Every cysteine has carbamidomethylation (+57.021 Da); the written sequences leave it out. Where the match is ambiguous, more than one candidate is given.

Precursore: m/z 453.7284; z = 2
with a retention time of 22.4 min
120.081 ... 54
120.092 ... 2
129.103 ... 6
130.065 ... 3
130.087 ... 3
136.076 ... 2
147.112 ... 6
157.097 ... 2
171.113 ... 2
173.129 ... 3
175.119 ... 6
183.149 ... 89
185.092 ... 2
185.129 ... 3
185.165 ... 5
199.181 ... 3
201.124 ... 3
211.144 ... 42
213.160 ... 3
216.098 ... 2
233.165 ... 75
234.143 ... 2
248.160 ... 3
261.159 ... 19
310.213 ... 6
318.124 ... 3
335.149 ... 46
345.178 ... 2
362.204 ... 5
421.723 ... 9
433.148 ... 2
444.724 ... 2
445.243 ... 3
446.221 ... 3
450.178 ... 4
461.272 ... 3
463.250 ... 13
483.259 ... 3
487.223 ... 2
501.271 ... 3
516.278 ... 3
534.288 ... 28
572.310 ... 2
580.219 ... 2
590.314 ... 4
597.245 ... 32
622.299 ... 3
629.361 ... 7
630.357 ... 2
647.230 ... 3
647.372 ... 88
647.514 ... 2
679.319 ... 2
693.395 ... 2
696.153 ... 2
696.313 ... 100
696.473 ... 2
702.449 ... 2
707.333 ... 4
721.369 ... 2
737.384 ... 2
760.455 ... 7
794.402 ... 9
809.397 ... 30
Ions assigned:
175.119,y1 +R
335.149,y2 +C
450.178,y3 +D
597.245,y4 +F
696.313,y5 +V
809.397,y6 +I
211.144,b2 +PI
310.213,b3 +V
572.310,b5 +FD
318.124,y2-NH3
433.148,y3-NH3
580.219,y4-NH3
183.149,a2
444.724,precursor-H2O++
185.165,internal IV-CO
213.160,internal IV
120.081,imm(F)
Call: PIVFDCR, probability 99%
Modifications: only the fixed ones
Monoisotopic mass: 905.4429 Da
Error: -0.7 ppm
Intensity explained: 54%
Bonds covered: 6 of 6

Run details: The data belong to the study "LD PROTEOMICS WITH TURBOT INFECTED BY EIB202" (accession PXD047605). Source organism: Scophthalmus maximus. Conditions of this sample: material: liver lipid droplets; time: 48 hours post-injection; treatment: PBS injection (control). The proteins had been digested by trypsin. Instrument: Q Exactive HF (fragmentation by HCD).